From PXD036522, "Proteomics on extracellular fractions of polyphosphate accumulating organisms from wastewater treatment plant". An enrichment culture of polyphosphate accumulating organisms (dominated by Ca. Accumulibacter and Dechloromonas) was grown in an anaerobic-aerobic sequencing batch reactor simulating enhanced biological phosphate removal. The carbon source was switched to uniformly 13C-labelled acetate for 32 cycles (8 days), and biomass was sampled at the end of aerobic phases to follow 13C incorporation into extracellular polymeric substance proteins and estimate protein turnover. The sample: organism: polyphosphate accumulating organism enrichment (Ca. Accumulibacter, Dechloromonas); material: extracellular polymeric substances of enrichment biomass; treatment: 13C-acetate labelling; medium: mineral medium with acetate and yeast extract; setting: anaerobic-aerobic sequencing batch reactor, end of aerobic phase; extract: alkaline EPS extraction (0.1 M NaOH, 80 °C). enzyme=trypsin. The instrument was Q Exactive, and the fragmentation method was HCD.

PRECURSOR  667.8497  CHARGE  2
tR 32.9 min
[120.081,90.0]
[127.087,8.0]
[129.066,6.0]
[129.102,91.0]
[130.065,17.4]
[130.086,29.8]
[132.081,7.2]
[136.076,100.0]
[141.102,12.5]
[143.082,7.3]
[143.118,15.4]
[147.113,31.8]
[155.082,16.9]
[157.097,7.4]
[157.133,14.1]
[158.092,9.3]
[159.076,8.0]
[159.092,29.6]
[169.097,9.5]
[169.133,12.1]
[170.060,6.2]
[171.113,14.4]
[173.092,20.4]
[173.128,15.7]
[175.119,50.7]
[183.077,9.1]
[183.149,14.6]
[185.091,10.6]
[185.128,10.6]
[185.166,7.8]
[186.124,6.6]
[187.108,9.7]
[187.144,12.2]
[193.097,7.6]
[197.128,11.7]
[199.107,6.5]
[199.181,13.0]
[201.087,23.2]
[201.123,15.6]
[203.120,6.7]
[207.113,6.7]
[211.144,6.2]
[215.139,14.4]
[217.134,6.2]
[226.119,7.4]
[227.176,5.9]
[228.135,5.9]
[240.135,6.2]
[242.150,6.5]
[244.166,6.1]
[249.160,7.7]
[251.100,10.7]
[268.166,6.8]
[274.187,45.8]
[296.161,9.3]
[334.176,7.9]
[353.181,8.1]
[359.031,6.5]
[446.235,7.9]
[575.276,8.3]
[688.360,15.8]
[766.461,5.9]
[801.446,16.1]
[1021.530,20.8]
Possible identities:
1) EAIGYLLEGDVR (99%)
Chemical formula: C59H95N15O20; Calculated monoisotopic mass: 1333.6878 Da; Explained intensity: 34%; Backbone bonds with an ion: 8 of 11; Residues whose order the peaks leave open: E1-A2, G4-Y5, G9-D10
Peak annotations: imm. Y 136.076, y1-NH3 158.092, a2 173.092, y1 175.119, b2-H2O 183.077, b2 201.087, internal AIG 242.150, y2 274.187, b3-H2O 296.161, internal IGY 334.176, b4-H2O 353.181, y4 446.235, y5 575.276, y6 688.360, y7 801.446, y9 1021.530